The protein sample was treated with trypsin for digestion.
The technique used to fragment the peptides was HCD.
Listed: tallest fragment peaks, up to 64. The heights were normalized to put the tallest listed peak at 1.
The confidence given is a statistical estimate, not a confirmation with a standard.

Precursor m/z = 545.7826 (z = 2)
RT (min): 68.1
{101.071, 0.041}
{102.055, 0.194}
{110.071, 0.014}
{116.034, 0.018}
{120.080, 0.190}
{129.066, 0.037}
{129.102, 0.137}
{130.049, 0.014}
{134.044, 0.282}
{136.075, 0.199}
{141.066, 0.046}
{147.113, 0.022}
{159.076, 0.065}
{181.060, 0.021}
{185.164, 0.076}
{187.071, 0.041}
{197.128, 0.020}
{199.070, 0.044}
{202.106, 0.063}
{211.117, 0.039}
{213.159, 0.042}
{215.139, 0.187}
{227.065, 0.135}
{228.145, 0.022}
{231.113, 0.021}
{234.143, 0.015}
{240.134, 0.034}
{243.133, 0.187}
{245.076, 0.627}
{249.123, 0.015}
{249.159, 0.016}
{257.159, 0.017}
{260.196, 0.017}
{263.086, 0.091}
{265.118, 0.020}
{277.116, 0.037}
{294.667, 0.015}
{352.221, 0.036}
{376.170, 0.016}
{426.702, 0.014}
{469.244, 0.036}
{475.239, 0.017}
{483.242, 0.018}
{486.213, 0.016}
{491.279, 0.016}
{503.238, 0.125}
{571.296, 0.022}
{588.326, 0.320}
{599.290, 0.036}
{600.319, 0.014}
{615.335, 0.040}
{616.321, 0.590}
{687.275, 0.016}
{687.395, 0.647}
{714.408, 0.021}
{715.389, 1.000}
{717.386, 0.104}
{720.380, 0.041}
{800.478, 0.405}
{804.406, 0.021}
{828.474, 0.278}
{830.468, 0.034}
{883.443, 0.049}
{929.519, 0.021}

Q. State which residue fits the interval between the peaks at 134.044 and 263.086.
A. Subtraction gives 129.042, which matches the residue mass of glutamate (E) (129.043).

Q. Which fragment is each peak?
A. 134.044 (y1 +D), 263.086 (y2 +E), 376.170 (y3 +I), 475.239 (y4 +V), 588.326 (y5 +I), 228.145 (b2 +AR), 503.238 (b5 +SMG), 616.321 (b6 +I), 715.389 (b7 +V), 828.474 (b8 +I), 116.034 (y1-18), 245.076 (y2-18), 211.117 (b2-17), 486.213 (b5-17), 599.290 (b6-17), 687.395 (a7), 800.478 (a8), 185.164 (internal IV-28), 213.159 (internal IV), 215.139 (internal IE-28), 243.133 (internal IE), 102.055 (imm. E)

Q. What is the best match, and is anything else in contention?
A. ARSMGIVIED
Est. probability: 99%

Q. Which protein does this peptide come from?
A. Large ribosomal subunit protein uL11 (rplK, Q06796), residues 132 to 141.

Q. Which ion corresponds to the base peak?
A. That's b7 at m/z 715.389, in other words the first 7 residues (ARSMGIV), charge 1+.

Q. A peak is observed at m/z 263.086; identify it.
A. m/z 263.086 is assigned as y2, that is, the last 2 residues (ED), charge 1+.

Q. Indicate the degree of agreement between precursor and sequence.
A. The computed m/z is 545.7817; the error is therefore +1.7 ppm.